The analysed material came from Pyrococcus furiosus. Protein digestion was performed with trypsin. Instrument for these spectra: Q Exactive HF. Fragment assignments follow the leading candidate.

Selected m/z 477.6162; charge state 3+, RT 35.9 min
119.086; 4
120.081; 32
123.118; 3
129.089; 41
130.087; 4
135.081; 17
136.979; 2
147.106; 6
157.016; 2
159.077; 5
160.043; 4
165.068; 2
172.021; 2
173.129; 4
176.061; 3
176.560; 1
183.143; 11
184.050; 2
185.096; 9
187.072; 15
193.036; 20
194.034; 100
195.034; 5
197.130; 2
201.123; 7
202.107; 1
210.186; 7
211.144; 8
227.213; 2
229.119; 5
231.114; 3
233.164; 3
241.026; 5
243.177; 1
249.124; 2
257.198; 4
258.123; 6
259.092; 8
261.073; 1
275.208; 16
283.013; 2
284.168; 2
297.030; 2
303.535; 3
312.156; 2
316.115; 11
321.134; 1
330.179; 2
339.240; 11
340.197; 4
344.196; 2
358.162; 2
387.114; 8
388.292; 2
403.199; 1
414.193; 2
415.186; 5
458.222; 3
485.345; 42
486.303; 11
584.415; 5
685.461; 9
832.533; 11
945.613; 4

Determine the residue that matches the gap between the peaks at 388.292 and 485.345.
With a residue mass of 97.053, proline (P) matches the gap of 97.053.

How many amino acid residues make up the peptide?
Peptide length = 13 residues.

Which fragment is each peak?
ion	m/z
y2	275.208
y3	388.292
y4	485.345
y4^2+	243.177
y5	584.415
y6	685.461
y7	832.533
y8	945.613
y1-17	130.087
y2-18	257.198
internal-GEE	316.115
internal-PIK	339.240
internal-EEV	358.162
internal-GEEV	415.186
F immonium	120.081

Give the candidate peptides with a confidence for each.
1. AGEEVIFTVPIKK, 99%

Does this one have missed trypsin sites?
Total missed: 1 (after K12).